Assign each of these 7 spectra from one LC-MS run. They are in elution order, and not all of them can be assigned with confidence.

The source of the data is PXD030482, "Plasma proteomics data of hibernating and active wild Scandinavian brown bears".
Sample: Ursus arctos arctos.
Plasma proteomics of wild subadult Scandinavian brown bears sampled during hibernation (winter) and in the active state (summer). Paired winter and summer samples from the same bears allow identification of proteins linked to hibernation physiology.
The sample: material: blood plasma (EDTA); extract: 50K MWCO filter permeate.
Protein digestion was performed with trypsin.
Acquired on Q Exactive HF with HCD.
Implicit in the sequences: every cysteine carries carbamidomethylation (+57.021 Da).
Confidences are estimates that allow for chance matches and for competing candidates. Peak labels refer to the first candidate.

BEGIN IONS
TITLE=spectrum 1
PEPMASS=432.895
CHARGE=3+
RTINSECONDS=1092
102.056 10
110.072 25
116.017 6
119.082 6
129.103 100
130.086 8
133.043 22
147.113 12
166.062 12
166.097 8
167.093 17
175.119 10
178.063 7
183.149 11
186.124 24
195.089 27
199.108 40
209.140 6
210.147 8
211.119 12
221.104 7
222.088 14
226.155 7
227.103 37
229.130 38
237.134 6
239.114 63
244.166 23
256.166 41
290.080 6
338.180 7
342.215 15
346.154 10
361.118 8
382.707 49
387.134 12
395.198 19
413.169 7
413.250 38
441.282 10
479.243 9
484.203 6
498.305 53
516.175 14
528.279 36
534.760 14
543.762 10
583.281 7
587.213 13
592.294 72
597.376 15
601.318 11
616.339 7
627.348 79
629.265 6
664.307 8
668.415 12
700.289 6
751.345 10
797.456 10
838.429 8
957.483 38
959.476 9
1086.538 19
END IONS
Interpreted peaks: -
What it could be: unassigned

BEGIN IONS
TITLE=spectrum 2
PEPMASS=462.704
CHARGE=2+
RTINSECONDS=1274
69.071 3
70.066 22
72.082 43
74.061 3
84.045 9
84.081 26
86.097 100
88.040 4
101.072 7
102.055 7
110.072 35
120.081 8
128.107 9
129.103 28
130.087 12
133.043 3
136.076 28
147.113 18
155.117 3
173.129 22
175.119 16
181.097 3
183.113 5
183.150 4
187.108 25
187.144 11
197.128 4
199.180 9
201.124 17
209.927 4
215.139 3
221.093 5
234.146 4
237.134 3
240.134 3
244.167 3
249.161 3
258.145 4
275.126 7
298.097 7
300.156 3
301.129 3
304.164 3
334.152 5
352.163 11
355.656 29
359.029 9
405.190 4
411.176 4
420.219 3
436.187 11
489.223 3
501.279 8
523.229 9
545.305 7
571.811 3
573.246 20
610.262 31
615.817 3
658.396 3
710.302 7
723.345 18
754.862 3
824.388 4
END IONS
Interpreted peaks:
147.113: y1+ +K
436.187: y3+ +CE
573.246: y4+ +H
710.302: y5+ +H
355.656: y5++
405.190: y6++ +V
352.163: b3+ +DVH
489.223: b4+ +H
129.103: y1-H2O+
130.087: y1-NH3+
258.145: y2-H2O+
334.152: b3-H2O+
88.040: a1+
187.108: a2+
72.082: imm(V)
84.045: imm(E-H2O)
84.081: imm(K-NH3)
102.055: imm(E)
110.072: imm(H)
133.043: imm(C(cam))
What it could be:
- DVHHCEK | 0.98
Bond coverage: 5 of 6 | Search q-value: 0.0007 | Specificity: one end was not made by the enzyme

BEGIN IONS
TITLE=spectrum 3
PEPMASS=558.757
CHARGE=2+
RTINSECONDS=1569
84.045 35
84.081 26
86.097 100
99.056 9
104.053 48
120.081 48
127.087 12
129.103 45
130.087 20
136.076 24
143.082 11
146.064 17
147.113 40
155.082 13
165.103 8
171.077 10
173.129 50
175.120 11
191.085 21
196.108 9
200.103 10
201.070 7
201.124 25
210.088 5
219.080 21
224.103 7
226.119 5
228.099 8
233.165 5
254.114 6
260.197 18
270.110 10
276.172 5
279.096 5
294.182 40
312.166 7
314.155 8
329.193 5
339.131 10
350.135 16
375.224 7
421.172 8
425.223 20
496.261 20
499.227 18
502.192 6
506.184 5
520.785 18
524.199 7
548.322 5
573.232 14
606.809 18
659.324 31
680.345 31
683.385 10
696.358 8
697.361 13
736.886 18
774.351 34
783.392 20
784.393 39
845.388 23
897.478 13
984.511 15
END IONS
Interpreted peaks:
147.113: y1+ +K
294.182: y2+ +F
425.223: y3+ +M
496.261: y4+ +A
659.324: y5+ +Y
774.351: y6+ +D
845.388: y7+ +A
171.077: b2+ +T[Dehydrated]S
129.103: y1-H2O+
130.087: y1-NH3+
276.172: y2-H2O+
254.114: b3-H2O+
143.082: a2+
350.135: ADY internal
421.172: ADYA internal
84.081: imm(K-NH3)
104.053: imm(M)
120.081: imm(F)
136.076: imm(Y)
What it could be:
- T[Dehydrated]STADYAMFK | 0.40
- TS[Dehydrated]TADYAMFK | 0.35
- TST[Dehydrated]ADYAMFK | 0.15
Too few site-determining ions to place the modification firmly.

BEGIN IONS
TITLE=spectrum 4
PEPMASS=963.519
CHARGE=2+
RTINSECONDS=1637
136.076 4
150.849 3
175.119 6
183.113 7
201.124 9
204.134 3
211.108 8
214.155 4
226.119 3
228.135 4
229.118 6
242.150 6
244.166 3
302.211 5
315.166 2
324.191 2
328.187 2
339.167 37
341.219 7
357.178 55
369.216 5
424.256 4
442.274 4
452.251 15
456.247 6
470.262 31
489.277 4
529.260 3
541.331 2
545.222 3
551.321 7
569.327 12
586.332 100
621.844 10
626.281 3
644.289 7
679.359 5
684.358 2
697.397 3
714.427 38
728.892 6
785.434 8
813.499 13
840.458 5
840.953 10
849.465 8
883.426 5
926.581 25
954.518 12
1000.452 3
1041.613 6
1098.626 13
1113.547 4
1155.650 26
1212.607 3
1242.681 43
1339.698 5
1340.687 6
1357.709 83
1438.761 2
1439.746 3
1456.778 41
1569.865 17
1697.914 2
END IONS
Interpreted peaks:
175.119: y1+ +R
489.277: y5+
586.332: y6+ +P
714.427: y7+ +K
813.499: y8+ +V
926.581: y9+ +L
1041.613: y10+ +D
1098.626: y11+ +G
1155.650: y12+ +G
1242.681: y13+ +S
621.844: y13++
1357.709: y14+ +D
679.359: y14++
1456.778: y15+ +V
728.892: y15++
1569.865: y16+ +L
785.434: y16++
1697.914: y17+ +Q
849.465: y17++
229.118: b2+ +EV
357.178: b3+ +Q
470.262: b4+ +L
569.327: b5+ +V
684.358: b6+ +D
1000.452: b10+
1113.547: b11+ +L
1212.607: b12+ +V
697.397: y7-NH3+
1339.698: y14-H2O+
1438.761: y15-H2O+
1439.746: y15-NH3+
840.458: y17-H2O++
840.953: y17-NH3++
211.108: b2-H2O+
339.167: b3-H2O+
452.251: b4-H2O+
551.321: b5-H2O+
201.124: a2+
541.331: a5+
954.518: p-H2O++
214.155: QL-CO internal
228.135: VQ internal
242.150: QL internal
315.166: GGSL internal
328.187: LVD internal
341.219: VQL internal
456.247: QLVD internal
What it could be:
- EVQLVDSGGDLVKPGGSLR | 0.75

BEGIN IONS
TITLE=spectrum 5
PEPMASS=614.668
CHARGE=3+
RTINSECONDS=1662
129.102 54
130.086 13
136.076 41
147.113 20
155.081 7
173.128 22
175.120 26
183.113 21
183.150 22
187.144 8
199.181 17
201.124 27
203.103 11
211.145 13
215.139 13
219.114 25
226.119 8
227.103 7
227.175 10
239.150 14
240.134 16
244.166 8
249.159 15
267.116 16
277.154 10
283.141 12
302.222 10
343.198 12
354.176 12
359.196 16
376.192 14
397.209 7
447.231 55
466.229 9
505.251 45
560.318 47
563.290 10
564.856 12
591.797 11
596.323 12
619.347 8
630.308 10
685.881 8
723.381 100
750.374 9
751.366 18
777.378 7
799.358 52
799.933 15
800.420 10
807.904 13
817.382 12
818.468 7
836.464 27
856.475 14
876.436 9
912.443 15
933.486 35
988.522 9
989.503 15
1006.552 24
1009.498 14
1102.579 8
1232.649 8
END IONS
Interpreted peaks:
175.120: y1+ +R
376.192: y3+ +SN
447.231: y4+ +A
560.318: y5+ +L
723.381: y6+ +Y
836.464: y7+ +I
1006.552: y9+ +GL
1232.649: y11+ +PE
818.468: y7-H2O+
239.150: b2-H2O+
240.134: b2-NH3+
876.436: b9-NH3+
988.522: b10-H2O+
989.503: b10-NH3+
1102.579: b11-NH3+
283.141: PGQ internal
354.176: PGQA internal
397.209: PEGL internal
136.076: imm(Y)
What it could be:
- QKPGQAPEGLIYLASNR | 0.75

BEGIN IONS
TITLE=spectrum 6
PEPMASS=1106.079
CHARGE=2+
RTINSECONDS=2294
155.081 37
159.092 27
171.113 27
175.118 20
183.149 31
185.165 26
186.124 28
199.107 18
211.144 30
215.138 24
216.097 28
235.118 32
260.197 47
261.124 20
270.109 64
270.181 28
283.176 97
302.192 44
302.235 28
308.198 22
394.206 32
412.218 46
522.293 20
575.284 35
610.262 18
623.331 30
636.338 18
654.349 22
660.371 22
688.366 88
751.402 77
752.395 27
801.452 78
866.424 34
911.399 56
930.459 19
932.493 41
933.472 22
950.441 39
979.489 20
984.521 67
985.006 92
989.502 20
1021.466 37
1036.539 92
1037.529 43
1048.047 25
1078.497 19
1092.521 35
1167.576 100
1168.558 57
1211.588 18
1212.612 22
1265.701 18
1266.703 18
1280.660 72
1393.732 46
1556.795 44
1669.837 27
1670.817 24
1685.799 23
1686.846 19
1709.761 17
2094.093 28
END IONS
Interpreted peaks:
260.197: y2+ +LK
522.293: y4+ +FD
623.331: y5+ +T
751.402: y7+ +GA
866.424: y8+ +D
1036.539: y10+ +GL
1167.576: y11+ +M
1280.660: y12+ +I
1393.732: y13+ +L
1556.795: y14+ +Y
984.521: y18++
654.349: b6+
575.284: y11-H2O++
688.366: y13-H2O++
636.338: b6-H2O+
1670.817: b16-H2O+
215.138: a2+
283.176: PGK internal
412.218: EPGK internal
What it could be:
- LEPGKEYLIMGLDGATFDLK as its M+1 isotope | 0.99
Bond coverage: 11 of 19 | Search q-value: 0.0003

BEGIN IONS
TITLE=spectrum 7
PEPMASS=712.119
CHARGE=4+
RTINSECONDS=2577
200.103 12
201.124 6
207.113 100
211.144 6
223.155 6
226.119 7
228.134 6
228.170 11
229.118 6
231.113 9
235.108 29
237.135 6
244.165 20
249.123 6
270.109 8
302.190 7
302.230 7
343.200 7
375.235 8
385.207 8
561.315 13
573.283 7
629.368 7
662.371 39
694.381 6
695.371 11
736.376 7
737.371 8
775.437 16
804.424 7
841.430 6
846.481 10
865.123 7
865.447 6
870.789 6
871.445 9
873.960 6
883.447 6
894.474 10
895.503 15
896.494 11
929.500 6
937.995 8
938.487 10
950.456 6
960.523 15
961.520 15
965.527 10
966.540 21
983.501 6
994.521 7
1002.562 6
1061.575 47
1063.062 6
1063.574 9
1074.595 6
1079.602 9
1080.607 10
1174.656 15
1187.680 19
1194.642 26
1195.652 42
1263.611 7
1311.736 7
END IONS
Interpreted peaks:
375.235: y3+ +LSR
561.315: y4+ +W
662.371: y5+ +T
775.437: y6+ +L
846.481: y7+ +A
960.523: y8+ +N
1061.575: y9+ +T
1174.656: y10+ +I
1311.736: y11+ +H
937.995: y16++
994.521: y17++ +I
1063.062: y18++ +H
804.424: y21+++ +AQS
870.789: y23+++ +AQ
235.108: b2+ +SF
883.447: b16-H2O++
207.113: a2+
200.103: AQ internal
201.124: LS internal
229.118: VE internal
961.520: y8+ 13C
What it could be:
- SFAQAQSHIFVETSHITNALTWLSR as its M+1 isotope | 0.98
Bond coverage: 14 of 24 | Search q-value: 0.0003